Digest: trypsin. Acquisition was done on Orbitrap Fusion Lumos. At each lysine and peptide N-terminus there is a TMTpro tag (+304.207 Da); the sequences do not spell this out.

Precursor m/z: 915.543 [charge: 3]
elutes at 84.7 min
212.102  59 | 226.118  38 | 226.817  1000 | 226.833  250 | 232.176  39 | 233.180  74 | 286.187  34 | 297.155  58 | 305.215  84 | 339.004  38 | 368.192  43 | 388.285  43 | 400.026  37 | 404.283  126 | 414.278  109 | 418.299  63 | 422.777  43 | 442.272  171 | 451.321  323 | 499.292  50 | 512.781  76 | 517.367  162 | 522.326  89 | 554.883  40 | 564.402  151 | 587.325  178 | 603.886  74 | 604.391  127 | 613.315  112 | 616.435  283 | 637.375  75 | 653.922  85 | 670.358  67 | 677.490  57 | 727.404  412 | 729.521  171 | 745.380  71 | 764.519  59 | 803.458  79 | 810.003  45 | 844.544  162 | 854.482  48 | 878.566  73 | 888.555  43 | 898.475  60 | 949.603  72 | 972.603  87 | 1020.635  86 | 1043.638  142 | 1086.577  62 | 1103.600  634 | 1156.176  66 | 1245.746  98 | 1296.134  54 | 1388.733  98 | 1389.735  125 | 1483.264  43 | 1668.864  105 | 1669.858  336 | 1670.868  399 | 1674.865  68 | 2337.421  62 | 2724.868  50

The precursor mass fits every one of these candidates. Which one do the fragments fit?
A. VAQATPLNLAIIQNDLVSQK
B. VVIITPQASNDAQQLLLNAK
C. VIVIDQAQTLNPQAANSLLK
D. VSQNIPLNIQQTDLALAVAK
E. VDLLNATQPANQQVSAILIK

Best fit: C

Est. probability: 0.99
Fragment annotation:
451.321 → y(1)
564.402 → y(2)
677.490 → y(3)
764.519 → y(4)
878.566 → y(5)
949.603 → y(6)
1020.635 → y(7)
1245.746 → y(9)
404.283 → b(1)
517.367 → b(2)
616.435 → b(3)
729.521 → b(4)
844.544 → b(5)
972.603 → b(6)
1043.638 → b(7)
297.155 → int PQA
368.192 → int PQAA
305.215 → whole tag